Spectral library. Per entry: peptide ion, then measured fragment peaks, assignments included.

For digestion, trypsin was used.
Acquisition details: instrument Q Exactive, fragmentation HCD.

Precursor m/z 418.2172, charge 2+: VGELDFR
70.066 13
72.081 100 immonium V
74.061 4
84.045 4 immonium E-H2O
84.081 3
86.097 40 immonium L/I
96.907 2
101.071 3
102.055 6 immonium E
110.071 2
120.081 51 immonium F
129.102 11 a2
131.049 3
136.076 13
143.118 13
147.112 1
157.097 11 b2
157.134 2
158.092 3 y1-NH3
165.054 5
171.112 10
171.149 3
173.128 3
175.119 14 y1
182.081 6
187.071 4 internal GE
197.128 3
215.139 2
233.164 3
244.165 4
286.139 3 b3
288.202 5
322.187 22 y2
324.146 5
423.214 1
436.229 7
437.217 4 y3
550.298 3 y4
551.250 6
736.365 2 y6
Chance of being right: 0.99

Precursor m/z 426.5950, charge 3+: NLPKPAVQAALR
96.905 8
101.071 7 immonium Q
110.071 6
120.081 15
129.102 100
133.043 9
136.076 25
138.091 7
141.102 19 internal PA-CO
147.113 5
155.118 24
157.061 5
169.097 15 internal PA
175.119 30 y1
183.113 27
200.139 96 a2
201.123 8
220.074 11
226.155 26 internal PK
228.134 15 b2
230.059 5
248.070 9
268.165 5 internal PAV
288.202 5 y2
321.699 14
359.239 9 y3
413.251 17 y8++
430.277 22 y4
442.277 39
474.305 8
493.311 5 internal PKPAV
541.311 6 y5-NH3
545.343 10
558.335 15 y5
605.342 13
657.403 7 y6
692.372 7
728.441 7 y7
808.465 5 y8-NH3
825.492 78 y8
Chance of being right: 0.99

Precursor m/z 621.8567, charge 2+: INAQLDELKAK
86.097 100 immonium L/I
101.071 9 immonium Q
120.081 10
129.102 46 y1-H2O
130.086 14 y1-NH3
136.076 24
143.118 11
147.113 18 y1
158.092 10
171.149 50
173.128 9
175.119 24
183.112 12
199.144 16
200.103 11 internal AQ
200.137 9 a2
202.082 59
204.134 25
211.107 15 b2-NH3
215.139 10
218.149 16 y2
223.107 14
228.134 49 b2
299.171 21 b3
314.173 11
346.243 11 y3
471.255 10
565.312 9 y10++
703.400 21 y6
743.431 13
816.479 30 y7
857.512 9
927.524 9
928.542 10
941.515 31
944.540 9 y8
1015.575 27 y9
1038.578 11
1042.564 13
1043.573 25
Chance of being right: 0.99

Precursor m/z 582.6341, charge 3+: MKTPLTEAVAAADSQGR
129.102 38
136.076 16
143.081 18 internal AA
143.118 17 internal AV-CO
171.112 13 internal AV
175.119 25 y1
183.149 10
187.144 22 internal LT-CO
215.139 7 internal LT
231.097 9 internal TE
232.139 10 y2
260.143 12 b2
302.134 8 internal TEA
357.212 7
360.199 10 y3
361.190 7 b3
416.263 17
427.724 8 b8-H2O++
436.733 11 b8++
441.235 7 internal PLTE
447.230 75 y4
512.272 7 internal PLTEA
529.350 12
557.333 11
562.258 61 y5
611.344 6
633.295 100 y6
673.367 6
676.413 8
704.331 82 y7
775.368 79 y8
783.417 8
790.454 9
801.425 7
854.446 16 b8-H2O
872.452 30 b8
874.440 13 y9
885.455 6
950.455 8
971.521 9 b9
Chance of being right: 0.98

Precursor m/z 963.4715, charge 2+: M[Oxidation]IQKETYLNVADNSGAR
143.645 9
161.337 10
169.133 21
175.118 22 y1
197.129 19 b2-CH4SO
233.131 93 a2
239.150 26
240.135 62
257.160 19 internal QK
261.126 16 b2
269.530 10
325.186 21 b3-CH4SO
339.695 11
381.702 11
389.187 39 b3
504.251 100 y5
582.327 25 b5-CH4SO
619.279 21 y6
628.317 14 b5-H2O
646.319 25 b5
690.318 54 y7
789.377 17 y8
903.429 84 y9
931.972 23
1016.510 86 y10
1179.572 67 y11
1280.621 81 y12
1281.617 82 y12 13C
1409.660 62 y13
1410.645 88
1537.745 54 y14
Chance of being right: 0.99

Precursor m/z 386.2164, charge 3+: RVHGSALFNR
84.045 16
84.081 34
86.097 100 immonium L/I
87.056 9 immonium N
96.907 14
102.055 14
110.072 80 immonium H
112.087 15 immonium R-NH3
120.081 43 b2-NH3++
129.102 36
136.076 21
158.092 10 y1-NH3
159.092 9
175.119 69 y1
183.124 41
197.122 42 b3++
198.088 9
211.634 13
225.633 32 b4++
228.181 19 a2
246.145 22
255.150 12
256.176 26 b2
260.143 35 b5-H2O++
269.148 41 b5++
272.135 16 y2-NH3
281.663 20
289.162 18 y2
295.661 17 b6-H2O++
304.666 15 b6++
393.188 9
393.236 17 b3
436.230 95 y3
537.287 9 b5
549.315 45 y4
580.331 20 a6
608.327 28 b6
620.348 27 y5
707.385 12 y6
764.405 14 y7
Chance of being right: 0.99